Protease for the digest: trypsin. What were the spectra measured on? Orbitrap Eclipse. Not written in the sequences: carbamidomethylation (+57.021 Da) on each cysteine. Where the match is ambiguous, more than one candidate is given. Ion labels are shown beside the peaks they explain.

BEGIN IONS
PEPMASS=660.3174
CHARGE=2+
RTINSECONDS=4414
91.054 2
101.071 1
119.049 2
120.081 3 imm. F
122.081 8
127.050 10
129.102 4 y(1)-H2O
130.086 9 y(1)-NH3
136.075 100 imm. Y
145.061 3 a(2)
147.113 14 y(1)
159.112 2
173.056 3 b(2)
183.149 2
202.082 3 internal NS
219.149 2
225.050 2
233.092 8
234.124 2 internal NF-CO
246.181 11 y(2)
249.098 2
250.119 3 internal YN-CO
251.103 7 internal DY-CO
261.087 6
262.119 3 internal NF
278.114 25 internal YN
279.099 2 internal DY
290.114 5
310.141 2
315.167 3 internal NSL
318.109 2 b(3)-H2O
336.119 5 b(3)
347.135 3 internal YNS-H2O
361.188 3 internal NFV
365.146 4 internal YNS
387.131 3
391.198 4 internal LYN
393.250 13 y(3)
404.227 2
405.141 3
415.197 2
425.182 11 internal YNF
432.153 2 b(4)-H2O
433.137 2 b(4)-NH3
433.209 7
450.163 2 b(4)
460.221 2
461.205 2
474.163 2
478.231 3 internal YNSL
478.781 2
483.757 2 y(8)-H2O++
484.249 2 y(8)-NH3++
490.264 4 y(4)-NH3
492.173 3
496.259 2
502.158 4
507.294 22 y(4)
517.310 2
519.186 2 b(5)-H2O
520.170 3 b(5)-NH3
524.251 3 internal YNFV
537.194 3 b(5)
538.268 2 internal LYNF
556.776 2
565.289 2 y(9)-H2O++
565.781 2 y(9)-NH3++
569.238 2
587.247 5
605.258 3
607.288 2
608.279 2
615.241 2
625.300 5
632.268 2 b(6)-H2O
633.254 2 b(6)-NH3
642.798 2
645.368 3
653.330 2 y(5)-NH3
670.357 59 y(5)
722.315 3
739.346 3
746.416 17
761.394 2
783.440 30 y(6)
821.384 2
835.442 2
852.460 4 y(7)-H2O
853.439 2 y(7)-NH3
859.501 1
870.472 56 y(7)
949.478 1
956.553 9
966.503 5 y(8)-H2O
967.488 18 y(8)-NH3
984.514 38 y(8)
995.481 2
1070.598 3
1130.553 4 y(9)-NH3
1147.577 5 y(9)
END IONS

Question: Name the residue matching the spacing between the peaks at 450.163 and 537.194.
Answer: The step is 87.031; serine (S) has residue mass 87.032 and matches it.

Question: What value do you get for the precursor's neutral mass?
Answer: Taking the proton mass 1.00728 off the m/z and then multiplying by 2 gives 1318.620 Da.

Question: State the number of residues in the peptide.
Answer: Length: 11 residues.

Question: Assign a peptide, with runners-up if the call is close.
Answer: {"GDYNSLYNFVK": 0.99}

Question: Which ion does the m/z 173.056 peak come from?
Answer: The peak at m/z 173.056 is b(2): the first 2 residues (GD), charge 1+.